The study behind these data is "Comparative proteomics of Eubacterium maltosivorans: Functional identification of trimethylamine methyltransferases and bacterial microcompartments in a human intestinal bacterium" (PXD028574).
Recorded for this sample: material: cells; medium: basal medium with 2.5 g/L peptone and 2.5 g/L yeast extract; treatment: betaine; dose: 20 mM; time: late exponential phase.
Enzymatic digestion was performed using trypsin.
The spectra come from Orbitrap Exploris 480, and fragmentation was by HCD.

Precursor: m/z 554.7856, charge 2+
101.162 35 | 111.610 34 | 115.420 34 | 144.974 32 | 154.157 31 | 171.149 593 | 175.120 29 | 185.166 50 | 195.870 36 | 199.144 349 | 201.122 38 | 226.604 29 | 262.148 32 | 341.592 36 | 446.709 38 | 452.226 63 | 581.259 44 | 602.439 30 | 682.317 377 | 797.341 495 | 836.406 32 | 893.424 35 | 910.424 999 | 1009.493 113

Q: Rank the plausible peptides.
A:
1) VVLDTENYR	almost certain

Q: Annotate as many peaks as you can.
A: 910.424 y7; 171.149 a2; 797.341 y6; 682.317 y5; 199.144 b2; 1009.493 y8; 452.226 y3; 581.259 y4; 446.709 y7-H2O(2+); 175.120 y1

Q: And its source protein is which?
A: RNA-binding protein KhpB (khpB, A0A4P9C9I8), residues 132 to 140.

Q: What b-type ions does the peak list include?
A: b2.

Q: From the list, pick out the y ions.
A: y1, y3, y4, y5, y6, y7 and y8.